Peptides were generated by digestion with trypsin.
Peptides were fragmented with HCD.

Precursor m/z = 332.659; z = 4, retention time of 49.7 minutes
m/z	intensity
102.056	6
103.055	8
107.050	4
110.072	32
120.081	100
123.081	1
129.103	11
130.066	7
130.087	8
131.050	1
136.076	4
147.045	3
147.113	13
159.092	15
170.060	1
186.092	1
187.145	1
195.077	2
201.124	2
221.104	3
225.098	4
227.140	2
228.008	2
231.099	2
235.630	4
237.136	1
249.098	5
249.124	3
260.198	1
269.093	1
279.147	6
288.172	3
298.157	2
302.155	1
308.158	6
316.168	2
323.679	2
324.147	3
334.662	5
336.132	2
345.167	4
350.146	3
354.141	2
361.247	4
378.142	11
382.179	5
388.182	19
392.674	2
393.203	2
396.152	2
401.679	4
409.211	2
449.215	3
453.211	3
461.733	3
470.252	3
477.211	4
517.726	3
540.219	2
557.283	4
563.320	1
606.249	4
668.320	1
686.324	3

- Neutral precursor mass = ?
  With 1.00728 as the proton mass, (m/z − 1.00728) × 4 = 1326.607 Da.

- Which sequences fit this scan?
  FEEHVESHWK - 99%

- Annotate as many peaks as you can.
  y1 +K (147.113); y3 +HW (470.252); y3++ (235.630); y4 +S (557.283); y4++ (279.147); y5 +E (686.324); y6++ +V (393.203); y7++ +H (461.733); y7+++ (308.158); y1-H2O (129.103); y1-NH3 (130.087); y2-NH3 (316.168); y5-H2O (668.320); y5-H2O++ (334.662); y7-NH3++ (453.211); a2 (249.124); internal-SH (225.098); internal-HV (237.136); internal-HW (324.147); internal-ESH-H2O (336.132); internal-ESH (354.141); internal-EEH-H2O (378.142); internal-EEH (396.152); internal-ESHW (540.219); immonium E (102.056); immonium H (110.072); immonium F (120.081); immonium W (159.092)

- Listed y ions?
  y1, y3, y4, y5, y6 and y7.